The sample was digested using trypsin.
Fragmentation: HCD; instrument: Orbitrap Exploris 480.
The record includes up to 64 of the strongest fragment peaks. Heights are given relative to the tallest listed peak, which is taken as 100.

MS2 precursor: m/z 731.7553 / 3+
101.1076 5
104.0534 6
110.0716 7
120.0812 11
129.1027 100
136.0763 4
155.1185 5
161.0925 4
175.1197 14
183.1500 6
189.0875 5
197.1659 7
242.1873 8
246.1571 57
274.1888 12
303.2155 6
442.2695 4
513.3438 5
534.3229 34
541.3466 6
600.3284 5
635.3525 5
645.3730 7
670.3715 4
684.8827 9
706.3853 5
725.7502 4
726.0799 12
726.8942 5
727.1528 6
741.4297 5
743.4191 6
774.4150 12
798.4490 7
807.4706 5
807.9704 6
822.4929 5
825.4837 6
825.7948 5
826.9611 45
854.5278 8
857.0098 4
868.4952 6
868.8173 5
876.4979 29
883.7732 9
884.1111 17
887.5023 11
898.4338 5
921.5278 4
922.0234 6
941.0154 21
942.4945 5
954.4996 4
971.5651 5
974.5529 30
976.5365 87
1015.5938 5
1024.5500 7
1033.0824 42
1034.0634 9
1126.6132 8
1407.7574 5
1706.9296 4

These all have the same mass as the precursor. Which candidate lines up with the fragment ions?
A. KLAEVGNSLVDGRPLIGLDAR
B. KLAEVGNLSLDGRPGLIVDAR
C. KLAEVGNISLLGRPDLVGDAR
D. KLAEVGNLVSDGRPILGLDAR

Option: D; peptide: KLAEVGNLVSDGRPILGLDAR. Matched b and y ions: 15 for A, 14 for B, 14 for C and 18 for D.

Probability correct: 99%
Peaks accounted for: 175.1197 = y_1; 246.1571 = y_2; 534.3229 = y_10(2+); 635.3525 = y_12(2+); 684.8827 = y_13(2+); 741.4297 = y_14(2+); 798.4490 = y_15(2+); 826.9611 = y_16(2+); 876.4979 = y_17(2+); 941.0154 = y_18(2+); 976.5365 = y_19(2+); 1033.0824 = y_20(2+); 242.1873 = b_2; 442.2695 = b_4; 825.4837 = b_8; 1126.6132 = b_11; 670.3715 = b_13(2+); 974.5529 = b_19(2+); 807.4706 = b_8-18; 101.1076 = a_1; 725.7502 = precursor-18(3+); 726.0799 = precursor-17(3+)